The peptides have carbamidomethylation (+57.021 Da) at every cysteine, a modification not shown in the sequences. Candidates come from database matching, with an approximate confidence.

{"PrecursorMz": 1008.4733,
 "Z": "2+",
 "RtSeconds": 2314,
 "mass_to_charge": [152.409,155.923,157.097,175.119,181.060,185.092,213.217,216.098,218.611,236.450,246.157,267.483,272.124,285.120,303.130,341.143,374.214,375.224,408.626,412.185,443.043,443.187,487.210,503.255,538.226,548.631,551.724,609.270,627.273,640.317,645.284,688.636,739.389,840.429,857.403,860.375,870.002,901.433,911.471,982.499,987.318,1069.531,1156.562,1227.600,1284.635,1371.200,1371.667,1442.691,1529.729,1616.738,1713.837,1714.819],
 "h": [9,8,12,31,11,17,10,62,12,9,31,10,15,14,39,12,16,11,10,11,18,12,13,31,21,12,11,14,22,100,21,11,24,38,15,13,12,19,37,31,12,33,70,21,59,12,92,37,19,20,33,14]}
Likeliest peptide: SQSPSSASGASSAATVHEQAR [firm, 99%]
Modified residues: none
Chemical formula: C79H130N28O34
Calculated monoisotopic mass: 2014.9304 Da
Explained intensity: 77%
Cleavages seen: 19 of 20
From protein: Uncharacterized protein (LtaPh_3317300, A0A640KWM2)
Protein positions: 482-502
Protein's organism: Leishmania tarentolae
Peak annotations:
157.097 → SP-CO internal
175.119 → y1
185.092 → SP internal
216.098 → b2
246.157 → y2
272.124 → SPS internal
285.120 → b3-H2O
303.130 → b3
374.214 → y3
487.210 → b5
503.255 → y4
627.273 → b7-H2O
640.317 → y5
645.284 → b7
739.389 → y6
840.429 → y7
857.403 → y18 2+
860.375 → b10
911.471 → y8
982.499 → y9
1069.531 → y10
1156.562 → y11
1227.600 → y12
1284.635 → y13
1371.667 → y14
1442.691 → y15
1529.729 → y16
1616.738 → y17
1713.837 → y18

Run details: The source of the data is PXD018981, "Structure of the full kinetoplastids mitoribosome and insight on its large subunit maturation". Organisms in this study: Leishmania tarentolae and Trypanosoma cruzi cruzi. enzyme=trypsin. Spectra from Q Exactive, fragmentation method HCD.